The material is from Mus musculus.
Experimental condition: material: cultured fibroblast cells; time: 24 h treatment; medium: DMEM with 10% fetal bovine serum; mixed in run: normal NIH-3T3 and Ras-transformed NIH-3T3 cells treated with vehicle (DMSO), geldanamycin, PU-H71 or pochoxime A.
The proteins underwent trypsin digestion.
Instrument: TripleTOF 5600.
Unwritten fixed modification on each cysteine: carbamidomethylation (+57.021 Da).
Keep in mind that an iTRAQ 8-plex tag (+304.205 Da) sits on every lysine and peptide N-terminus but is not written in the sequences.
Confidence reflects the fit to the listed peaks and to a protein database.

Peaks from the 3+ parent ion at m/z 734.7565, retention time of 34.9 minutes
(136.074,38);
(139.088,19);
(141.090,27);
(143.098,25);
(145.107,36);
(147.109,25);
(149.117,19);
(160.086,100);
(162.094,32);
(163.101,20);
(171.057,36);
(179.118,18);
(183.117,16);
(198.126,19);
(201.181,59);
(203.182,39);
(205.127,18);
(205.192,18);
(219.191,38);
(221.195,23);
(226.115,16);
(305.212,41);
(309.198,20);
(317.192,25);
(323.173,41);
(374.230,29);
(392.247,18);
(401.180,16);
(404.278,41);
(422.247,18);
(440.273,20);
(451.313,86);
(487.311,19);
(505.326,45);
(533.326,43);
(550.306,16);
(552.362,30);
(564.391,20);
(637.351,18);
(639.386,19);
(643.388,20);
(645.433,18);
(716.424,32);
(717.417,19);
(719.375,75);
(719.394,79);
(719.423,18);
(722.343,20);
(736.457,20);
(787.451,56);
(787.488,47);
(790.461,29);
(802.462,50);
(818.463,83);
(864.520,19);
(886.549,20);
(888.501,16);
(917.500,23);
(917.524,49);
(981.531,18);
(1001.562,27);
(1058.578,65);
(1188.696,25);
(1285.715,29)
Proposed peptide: VEADVVPPQVQGDLK
Reliability: 0.99
Modifications: only the fixed ones; Molecular formula: C84[13C]14H164N24[15N]2O30; Calculated mass: 2201.2517 Da; Error: -1.8 ppm; Bond coverage: 10 of 14; Taxon: Mus musculus; Residues the ladder does not order: A3-D4, P8-V10, G12-D13
Ions assigned: 451.313 (y1); 564.391 (y2); 736.457 (y4); 864.520 (y5); 1188.696 (y8); 643.388 (y9 2+); 404.278 (b1); 533.326 (b2); 719.394 (b4); 818.463 (b5); 917.524 (b6); 719.423 (y4-NH3); 505.326 (a2); 790.461 (a5); 323.173 (int(PPQ)); 550.306 (int(PPQVQ)); 305.212 (whole tag)